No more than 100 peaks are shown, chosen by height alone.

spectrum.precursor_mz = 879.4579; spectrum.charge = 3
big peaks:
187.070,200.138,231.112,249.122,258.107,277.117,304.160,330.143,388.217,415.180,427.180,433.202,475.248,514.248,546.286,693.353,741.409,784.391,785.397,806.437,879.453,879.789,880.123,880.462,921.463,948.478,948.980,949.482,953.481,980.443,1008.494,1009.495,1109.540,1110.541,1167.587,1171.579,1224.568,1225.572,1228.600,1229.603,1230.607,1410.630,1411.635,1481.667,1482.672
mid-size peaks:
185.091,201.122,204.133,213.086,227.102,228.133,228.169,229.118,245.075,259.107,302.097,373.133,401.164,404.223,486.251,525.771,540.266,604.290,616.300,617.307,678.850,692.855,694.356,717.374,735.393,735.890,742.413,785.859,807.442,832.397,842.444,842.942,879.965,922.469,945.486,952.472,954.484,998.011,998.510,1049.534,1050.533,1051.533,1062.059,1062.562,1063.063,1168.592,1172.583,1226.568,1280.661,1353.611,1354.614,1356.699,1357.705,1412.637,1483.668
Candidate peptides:
#1 ADIDVKVPDVDIKGPEIDIESPSGK [99%]
PTMs: none; Molecular formula: C115H190N28O42; Monoisotopic mass: 2635.3592 Da; Bond coverage: 17 of 24; Protein match: AHNAK nucleoprotein (AHNAK, A0A671VWS5)
Matched peaks: 204.133 y2; 388.217 y4; 475.248 y5; 604.290 y6; 717.374 y7; 832.397 y8; 945.486 y9; 1171.579 y11; 1228.600 y12; 1356.699 y13; 678.850 y13++; 735.393 y14++; 842.444 y16++; 948.478 y18++; 998.011 y19++; 1062.059 y20++; 187.070 b2; 415.180 b4; 514.248 b5; 741.409 b7; 953.481 b9; 1167.587 b11; 1280.661 b12; 784.391 y15-NH3++; 486.251 a5; 879.453 precursor+++; 401.164 internal-ESPS; 427.180 internal-PDVD; 540.266 internal-PDVDI; 735.890 y14++ iso1; 742.413 b7 iso1; 842.942 y16++ iso1; 879.789 precursor+++ iso1; 880.123 precursor+++ iso2; 880.462 precursor+++ iso3; 948.980 y18++ iso1; 949.482 y18++ iso2; 954.484 b9 iso1; 998.510 y19++ iso1; 1062.562 y20++ iso1; 1063.063 y20++ iso2; 1168.592 b11 iso1; 1172.583 y11 iso1; 1229.603 y12 iso1; 1230.607 y12 iso2; 1357.705 y13 iso1

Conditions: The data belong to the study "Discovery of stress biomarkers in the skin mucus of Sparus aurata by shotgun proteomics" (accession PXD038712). Source species: Sparus aurata. Conditions of this sample: material: skin mucus; treatment: hypoxia. Peptides were produced with trypsin as the protease. Spectra from Q Exactive.